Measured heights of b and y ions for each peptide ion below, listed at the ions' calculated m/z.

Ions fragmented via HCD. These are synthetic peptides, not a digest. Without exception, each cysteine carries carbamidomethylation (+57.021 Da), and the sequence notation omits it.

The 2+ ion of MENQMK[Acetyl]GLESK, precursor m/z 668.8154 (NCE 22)
(538.774 1.00) y(9)²⁺ / (1076.541 0.99) y(9) / (703.398 0.68) y(6) / (533.293 0.63) y(5) / (261.090 0.62) b(2) / (834.439 0.57) y(7)
(363.187 0.50) y(3) / (234.145 0.47) y(2) / (503.192 0.19) b(4) / (603.295 0.19) y(10)²⁺ / (804.338 0.17) b(6) / (634.232 0.15) b(5)
(962.498 0.14) y(8) / (974.443 0.14) b(8) / (1190.518 0.11) b(10) / (147.113 0.10) y(1)

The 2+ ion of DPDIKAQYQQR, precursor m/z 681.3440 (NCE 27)
(623.831 1.00) y(10)²⁺ / (517.791 0.20) y(8)²⁺ / (793.395 0.18) y(6) / (328.114 0.15) b(3) / (921.490 0.12) y(7) / (575.304 0.08) y(9)²⁺
(441.198 0.06) b(4) / (461.249 0.06) y(7)²⁺ / (722.358 0.06) y(5) / (213.087 0.04) b(2) / (594.299 0.04) y(4) / (175.119 0.02) y(1)
(431.236 0.02) y(3) / (640.330 0.02) b(6) / (1034.574 0.02) y(8) / (303.178 0.01) y(2) / (1149.601 0.01) y(9)

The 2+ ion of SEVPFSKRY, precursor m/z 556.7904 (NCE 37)
(797.430 1.00) y(6) / (217.082 0.76) b(2) / (700.378 0.30) y(5) / (399.219 0.29) y(6)²⁺ / (553.309 0.24) y(4) / (182.081 0.09) y(1)
(896.499 0.09) y(7) / (338.182 0.03) y(2) / (350.692 0.03) y(5)²⁺ / (466.277 0.03) y(3) / (316.150 0.02) b(3) / (448.753 0.02) y(7)²⁺

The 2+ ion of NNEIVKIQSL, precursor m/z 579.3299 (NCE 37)
(358.136 1.00) b(3) / (229.093 0.99) b(2) / (687.440 0.54) y(6) / (588.372 0.48) y(5) / (219.134 0.41) y(2) / (132.102 0.38) y(1)
(800.524 0.21) y(7) / (347.193 0.15) y(3) / (471.220 0.15) b(4) / (570.288 0.09) b(5) / (811.467 0.09) b(7) / (929.567 0.07) y(8)
(460.277 0.04) y(4)

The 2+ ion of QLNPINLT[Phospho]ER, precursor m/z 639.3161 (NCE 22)
(922.439 1.00) y(7) / (461.723 0.55) y(7)²⁺ / (242.150 0.54) b(2) / (1036.482 0.53) y(8) / (712.303 0.39) y(5) / (356.193 0.32) b(3)
(518.745 0.30) y(8)²⁺ / (598.260 0.16) y(4) / (485.176 0.14) y(3) / (304.162 0.11) y(2) / (175.119 0.06) y(1) / (825.387 0.06) y(6)
(566.330 0.04) b(5) / (575.287 0.03) y(9)²⁺ / (680.373 0.02) b(6) / (793.457 0.02) b(7) / (1149.566 0.02) y(9)

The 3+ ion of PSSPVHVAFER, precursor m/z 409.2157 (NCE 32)
(522.267 1.00) y(4) / (621.336 0.86) y(5) / (379.701 0.75) y(6)²⁺ / (758.394 0.62) y(6) / (175.119 0.44) y(1) / (477.761 0.33) y(8)²⁺
(468.245 0.32) b(5) / (303.156 0.28) b(6)²⁺ / (451.230 0.24) y(3) / (185.092 0.19) b(2) / (857.463 0.18) y(7) / (272.124 0.15) b(3)
(954.516 0.15) y(8) / (521.277 0.14) y(9)²⁺ / (429.235 0.10) y(7)²⁺ / (564.793 0.10) y(10)²⁺ / (226.119 0.07) y(3)²⁺ / (605.304 0.07) b(6)
(304.162 0.04) y(2) / (369.177 0.03) b(4) / (352.690 0.02) b(7)²⁺

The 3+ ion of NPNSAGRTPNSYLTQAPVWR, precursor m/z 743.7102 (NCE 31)
(857.463 1.00) y(7) / (952.492 0.86) y(17)²⁺ / (557.319 0.75) y(4) / (628.357 0.59) y(5) / (1009.514 0.58) y(18)²⁺ / (756.415 0.53) y(6)
(970.547 0.43) y(8) / (908.976 0.38) y(16)²⁺ / (212.103 0.35) b(2) / (873.458 0.33) y(15)²⁺ / (175.119 0.18) y(1) / (279.163 0.10) y(4)²⁺
(548.760 0.09) b(11)²⁺ / (630.292 0.08) b(12)²⁺ / (1259.576 0.08) b(12) / (326.146 0.07) b(3) / (361.198 0.07) y(2) / (798.385 0.07) b(8)
(1133.610 0.07) y(9) / (1220.642 0.07) y(10) / (413.178 0.06) b(4) / (1096.513 0.06) b(11) / (1058.040 0.05) y(19)²⁺ / (448.223 0.04) b(9)²⁺
(1372.660 0.04) b(13) / (460.267 0.03) y(3) / (844.947 0.03) y(14)²⁺

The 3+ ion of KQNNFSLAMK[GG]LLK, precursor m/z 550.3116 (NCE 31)
(817.496 1.00) y(6) / (746.459 0.65) y(5) / (719.347 0.48) b(6) / (615.419 0.35) y(4) / (147.113 0.32) y(1) / (930.581 0.27) y(7)
(632.315 0.25) b(5) / (832.431 0.24) b(7) / (903.468 0.19) b(8) / (373.281 0.18) y(3) / (260.197 0.17) y(2) / (485.247 0.14) b(4)
(409.252 0.10) y(6)²⁺ / (360.177 0.08) b(6)²⁺ / (371.204 0.08) b(3) / (373.733 0.07) y(5)²⁺ / (465.794 0.06) y(7)²⁺ / (452.238 0.05) b(8)²⁺
(1017.612 0.05) y(8) / (1034.509 0.05) b(9) / (416.719 0.04) b(7)²⁺

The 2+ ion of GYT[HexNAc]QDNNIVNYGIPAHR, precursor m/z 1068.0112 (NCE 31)
(480.268 1.00) y(4) / (1026.548 0.35) y(9) / (927.480 0.30) y(8) / (957.969 0.23) y(15)²⁺ / (650.373 0.20) y(6) / (813.437 0.17) y(7)
(1139.632 0.13) y(10) / (175.119 0.12) y(1) / (312.178 0.11) y(2) / (1367.718 0.06) y(12) / (593.352 0.04) y(5) / (1482.745 0.04) y(13)
(684.363 0.03) y(12)²⁺